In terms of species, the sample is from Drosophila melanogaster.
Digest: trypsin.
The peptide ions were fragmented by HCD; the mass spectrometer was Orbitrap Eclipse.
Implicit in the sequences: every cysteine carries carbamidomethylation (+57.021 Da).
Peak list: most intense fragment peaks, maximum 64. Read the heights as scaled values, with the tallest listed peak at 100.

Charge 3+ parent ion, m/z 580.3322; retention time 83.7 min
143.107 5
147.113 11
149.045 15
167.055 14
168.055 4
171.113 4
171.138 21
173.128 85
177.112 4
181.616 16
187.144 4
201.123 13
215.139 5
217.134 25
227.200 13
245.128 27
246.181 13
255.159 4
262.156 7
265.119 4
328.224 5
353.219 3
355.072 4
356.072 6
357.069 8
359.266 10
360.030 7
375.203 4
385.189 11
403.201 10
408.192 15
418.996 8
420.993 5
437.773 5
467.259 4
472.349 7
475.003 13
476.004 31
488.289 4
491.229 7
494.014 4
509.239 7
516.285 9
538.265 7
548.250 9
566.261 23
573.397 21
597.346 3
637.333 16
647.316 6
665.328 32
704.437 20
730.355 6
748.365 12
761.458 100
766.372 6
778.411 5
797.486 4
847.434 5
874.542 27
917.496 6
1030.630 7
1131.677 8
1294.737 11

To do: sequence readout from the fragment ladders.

Taking the precursor at m/z 580.3322 with its charge of 3+, we get a neutral mass of 1737.975 Da.

y ions: C-terminus first, starting mass water plus a proton (19.018):
y1 147.113: +128.095 = K
y2 246.181: +99.068 = V
y3 359.266: +113.085 = L/I
y4 472.349: +113.083 = L/I
y5 573.397: +101.048 = T
y6 704.437: +131.040 = M
y7 761.458: +57.021 = G
y8 874.542: +113.084 = L/I
y? 1030.630: +156.088 = a gap consistent with R, or G + V
y? 1131.677: +101.047 = T
y? 1294.737: +163.060 = Y
Remainder from the last y ion to MH+: 444.25 = a gap, left open

b ladder from the N-terminus, baseline proton = 1.007:
b2 201.123: +200.116 = a gap consistent with L/I + S, or T + V
b? 766.372: +565.249 = a gap, left open

b 201.123 plus y 1294.737 differs from the neutral mass plus two protons by 244.13 = a gap consistent with F + P, or L/I + M
b 766.372 plus y 1030.630 differs from the neutral mass plus two protons by 57.01 = G
b 766.372 plus y 874.542 differs from the neutral mass plus two protons by 99.08 = V

Putting the steps together: [200.116 Da][244.13 Da]YTGVLGMTLLVK. This is not a full sequence. L is written for L/I.

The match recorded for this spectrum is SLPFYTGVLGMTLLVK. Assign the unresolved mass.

- SL: calculated 200.116, observed 200.116
- PF: calculated 244.121, observed 244.13
Calculated mass 1737.974 Da; observed 1737.975 Da.

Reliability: very high, 99%
Peak labels: 761.458 y7; 173.128 a2; 665.328 PFYTGV internal; 874.542 y8; 245.128 PF internal; 217.134 PF-CO internal; 566.261 PFYTG internal; 573.397 y5; 704.437 y6; 408.192 PFY internal; 201.123 b2; 246.181 y2; 748.365 b7-H2O; 1294.737 y12; 147.113 y1; 403.201 LGMT internal; 359.266 y3; 1131.677 y11; 1030.630 y10; 472.349 y4; 509.239 PFYT internal; 766.372 b7; 215.139 TL internal; 437.773 y8^2+; 847.434 b8-H2O; 328.224 TLL internal; 187.144 TL-CO internal; 171.113 LG internal; 265.119 YT internal